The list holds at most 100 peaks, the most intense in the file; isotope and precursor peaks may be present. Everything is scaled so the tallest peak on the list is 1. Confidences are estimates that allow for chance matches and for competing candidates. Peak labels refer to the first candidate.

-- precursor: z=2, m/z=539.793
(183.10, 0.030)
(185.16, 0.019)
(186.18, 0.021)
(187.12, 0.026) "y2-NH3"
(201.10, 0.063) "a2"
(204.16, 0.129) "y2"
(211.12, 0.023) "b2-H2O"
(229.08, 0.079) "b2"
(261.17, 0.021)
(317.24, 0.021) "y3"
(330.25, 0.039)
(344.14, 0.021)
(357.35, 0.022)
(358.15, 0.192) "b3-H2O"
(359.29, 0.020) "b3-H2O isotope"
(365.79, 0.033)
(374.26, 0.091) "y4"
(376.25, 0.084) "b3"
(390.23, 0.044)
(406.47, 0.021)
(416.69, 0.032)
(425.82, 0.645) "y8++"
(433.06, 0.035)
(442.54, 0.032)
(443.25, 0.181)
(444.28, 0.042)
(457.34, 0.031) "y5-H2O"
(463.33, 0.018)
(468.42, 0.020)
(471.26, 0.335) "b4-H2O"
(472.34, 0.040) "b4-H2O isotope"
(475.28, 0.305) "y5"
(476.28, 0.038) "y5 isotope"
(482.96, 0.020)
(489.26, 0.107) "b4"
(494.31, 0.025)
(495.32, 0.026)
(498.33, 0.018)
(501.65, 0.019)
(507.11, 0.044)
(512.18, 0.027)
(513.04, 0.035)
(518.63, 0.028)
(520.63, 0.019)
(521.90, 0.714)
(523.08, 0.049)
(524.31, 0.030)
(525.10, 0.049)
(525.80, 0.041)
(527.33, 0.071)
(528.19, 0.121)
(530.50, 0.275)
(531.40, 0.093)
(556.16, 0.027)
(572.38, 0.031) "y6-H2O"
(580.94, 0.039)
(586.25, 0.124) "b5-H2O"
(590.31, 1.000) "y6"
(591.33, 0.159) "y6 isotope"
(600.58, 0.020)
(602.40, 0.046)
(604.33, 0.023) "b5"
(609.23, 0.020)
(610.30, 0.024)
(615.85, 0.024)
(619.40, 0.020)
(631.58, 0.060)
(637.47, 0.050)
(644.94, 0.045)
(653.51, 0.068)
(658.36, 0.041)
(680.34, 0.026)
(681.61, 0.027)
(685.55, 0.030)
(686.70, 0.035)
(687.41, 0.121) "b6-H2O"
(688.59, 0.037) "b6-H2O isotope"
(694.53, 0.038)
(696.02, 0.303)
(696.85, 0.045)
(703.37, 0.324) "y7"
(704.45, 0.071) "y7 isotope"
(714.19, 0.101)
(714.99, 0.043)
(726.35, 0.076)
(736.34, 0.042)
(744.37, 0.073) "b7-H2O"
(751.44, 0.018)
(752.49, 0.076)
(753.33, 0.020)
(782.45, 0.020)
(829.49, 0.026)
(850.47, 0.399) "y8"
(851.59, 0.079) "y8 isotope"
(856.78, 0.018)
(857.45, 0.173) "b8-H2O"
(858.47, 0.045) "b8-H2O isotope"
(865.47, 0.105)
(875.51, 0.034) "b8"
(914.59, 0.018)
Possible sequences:
- EVFLDTGIGK (0.99)
Elemental formula: C49H79N11O16
Calculated monoisotopic mass: 1077.5706 Da
Intensity explained: 56%
From protein: Chromosome partition protein Smc (smc, A0AB74R098)
Protein's organism: Clostridioides difficile
Precursor neutral mass: 1077.571 Da
Order not shown by the fragments: E1-V2, G9-K10

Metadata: Organism: Clostridioides difficile 050-P50-2011. Cells lysed by sonication in urea/thiourea/CHAPS buffer, acetone precipitation, SDS-PAGE with lanes cut into 10 slices, in-gel trypsin digestion; nanoLC (self-packed C18, 80 min acetic acid/acetonitrile gradient) on an Orbitrap Elite. Digestion protease: trypsin. Fragmentation was carried out by CID, with LTQ Orbitrap Elite as the instrument. MS2 resolution: low (0.5 m/z tolerance).